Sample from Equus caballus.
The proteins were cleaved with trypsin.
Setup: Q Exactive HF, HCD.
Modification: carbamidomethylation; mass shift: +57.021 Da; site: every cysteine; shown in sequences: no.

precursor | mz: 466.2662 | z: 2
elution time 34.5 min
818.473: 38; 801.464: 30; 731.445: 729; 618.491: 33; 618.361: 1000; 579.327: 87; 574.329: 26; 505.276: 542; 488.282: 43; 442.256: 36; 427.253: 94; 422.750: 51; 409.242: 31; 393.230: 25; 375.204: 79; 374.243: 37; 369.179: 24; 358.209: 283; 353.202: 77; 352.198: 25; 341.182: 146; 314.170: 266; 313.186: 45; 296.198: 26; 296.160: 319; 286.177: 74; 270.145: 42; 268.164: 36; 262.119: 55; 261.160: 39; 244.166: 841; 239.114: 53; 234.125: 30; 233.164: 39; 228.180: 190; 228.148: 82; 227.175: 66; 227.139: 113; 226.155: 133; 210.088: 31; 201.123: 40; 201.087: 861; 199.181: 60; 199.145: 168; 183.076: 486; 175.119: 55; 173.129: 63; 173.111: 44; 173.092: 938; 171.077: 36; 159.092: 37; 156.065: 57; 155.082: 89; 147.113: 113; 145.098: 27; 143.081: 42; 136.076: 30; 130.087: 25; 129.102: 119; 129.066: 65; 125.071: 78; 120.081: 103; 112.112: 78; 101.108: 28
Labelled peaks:
ion	m/z
imm. K	101.108
imm. F	120.081
y1-H2O	129.102
y1-NH3	130.087
y1	147.113
a2	173.092
internal SL-CO	173.129
b2-H2O	183.076
internal LL-CO	199.181
b2	201.087
internal SL	201.123
y2-H2O	226.155
y2-NH3	227.139
internal LL	227.175
internal LF-CO	233.164
internal FN-CO	234.125
y2	244.166
internal LF	261.160
internal FN	262.119
a3	286.177
b3-H2O	296.160
b3	314.170
y3-NH3	341.182
y3	358.209
internal LLF	374.243
internal LFN	375.204
b4-H2O	409.242
b4	427.253
y4	505.276
b5	574.329
y5	618.361
y6	731.445
y7	818.473
Interpretation: [Delta:H(2)C(2)]-SSLLFNPK
Confidence in the match: very likely
Competing matches: nothing close
Calculated monoisotopic mass: 930.5175 Da; Mass error: +0.4 ppm; Share of listed intensity explained: 82%; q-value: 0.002; Protein: Clusterin (CLU, Q29482); Location: 215-222; Order not shown by the fragments: none